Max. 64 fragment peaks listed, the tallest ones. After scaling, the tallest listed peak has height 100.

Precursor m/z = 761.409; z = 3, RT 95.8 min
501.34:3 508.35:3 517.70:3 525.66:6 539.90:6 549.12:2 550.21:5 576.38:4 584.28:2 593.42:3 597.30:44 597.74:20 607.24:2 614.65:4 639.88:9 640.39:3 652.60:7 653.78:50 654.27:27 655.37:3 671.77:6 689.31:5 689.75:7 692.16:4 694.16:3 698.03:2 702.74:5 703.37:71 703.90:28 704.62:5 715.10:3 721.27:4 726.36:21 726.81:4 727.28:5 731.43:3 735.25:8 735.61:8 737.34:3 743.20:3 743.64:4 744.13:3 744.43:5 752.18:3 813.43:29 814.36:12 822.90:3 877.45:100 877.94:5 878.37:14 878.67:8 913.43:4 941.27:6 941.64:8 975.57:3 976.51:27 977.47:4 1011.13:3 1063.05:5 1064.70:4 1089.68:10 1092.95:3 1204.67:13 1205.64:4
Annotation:
877.45: y7+
976.51: y8+
1089.68: y9+
1204.67: y10+
735.61: y12++
813.43: b4+
941.64: b5+
597.30: b7++
653.78: b8++
703.37: b9++
1011.13: b14++
726.36: y12-H2O++
814.36: b4+ isotope
977.47: y8+ isotope
1205.64: y10+ isotope
Proposed peptides:
#1 (+304.21)-FVFDQHDLVPELYLSR [almost certain, 99%]
Modified residues: a TMTpro tag on the N-terminus; Formula: C101[13C]7H161N23[15N]2O29; Share of listed intensity explained: 59%; Backbone bonds with an ion: 7 of 15; Protein match: D-inositol 3-phosphate glycosyltransferase (KY5_0165c, A0A291Q0Y9); Residues: 129-144; Taxon: Streptomyces formicae

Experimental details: Organism: Streptomyces formicae. The sample: material: whole-cell biomass; medium: SFM agar; time: 5 days growth. Proteolytic enzyme: trypsin. Instrument: Orbitrap Eclipse, CID. The fragment scans are low resolution (about ±0.5 m/z).